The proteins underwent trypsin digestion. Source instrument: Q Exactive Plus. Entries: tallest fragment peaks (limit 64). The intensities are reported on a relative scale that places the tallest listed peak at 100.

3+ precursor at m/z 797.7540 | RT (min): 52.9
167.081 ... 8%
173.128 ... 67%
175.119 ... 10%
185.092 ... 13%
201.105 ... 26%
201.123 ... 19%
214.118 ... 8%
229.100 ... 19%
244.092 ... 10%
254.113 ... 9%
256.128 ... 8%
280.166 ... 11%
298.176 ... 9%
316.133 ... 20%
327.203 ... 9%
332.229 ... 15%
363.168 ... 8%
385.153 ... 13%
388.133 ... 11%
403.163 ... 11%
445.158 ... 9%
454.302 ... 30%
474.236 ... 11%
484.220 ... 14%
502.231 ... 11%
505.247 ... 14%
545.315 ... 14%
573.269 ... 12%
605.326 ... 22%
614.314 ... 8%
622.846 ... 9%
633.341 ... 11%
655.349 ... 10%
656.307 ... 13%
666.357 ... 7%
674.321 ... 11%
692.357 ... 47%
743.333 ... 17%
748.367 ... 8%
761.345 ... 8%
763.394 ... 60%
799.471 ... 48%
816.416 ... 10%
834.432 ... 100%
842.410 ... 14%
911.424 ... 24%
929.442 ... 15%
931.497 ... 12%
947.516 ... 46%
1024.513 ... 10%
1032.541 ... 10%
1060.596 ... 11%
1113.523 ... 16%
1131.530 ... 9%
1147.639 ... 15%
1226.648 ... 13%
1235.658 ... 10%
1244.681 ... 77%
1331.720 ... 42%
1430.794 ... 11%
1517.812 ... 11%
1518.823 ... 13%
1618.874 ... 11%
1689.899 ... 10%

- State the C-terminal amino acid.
  Lysine (K).

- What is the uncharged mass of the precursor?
  2390.240 Da, the result of (m/z minus 1.00728) times 3.

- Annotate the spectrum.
  y3 +GKK	332.23
y6 +GTD	605.33
y7 +S	692.36
y8 +A	763.39
y9 +A	834.43
y10 +I	947.52
y11 +L	1060.60
y12 +S	1147.64
y13 +P	1244.68
y13++	622.85
y14 +S	1331.72
y14++	666.36
y15 +V	1430.79
y16 +S	1517.81
y17 +T	1618.87
y18 +A	1689.90
b2 +TV	201.12
b3 +P	298.18
y9-H2O	816.42
b3-H2O	280.17
a2	173.13
SP-H2O internal	167.08
SP internal	185.09
PM-CO internal	201.11
PM internal	229.10
PMS internal	316.13
PMSS internal	403.16
PMSSV internal	502.23
PMSSVA internal	573.27
y16 isotope	1518.82

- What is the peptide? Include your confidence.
  * TVPMSSVATSVSPSLIAASGTDGKK	0.99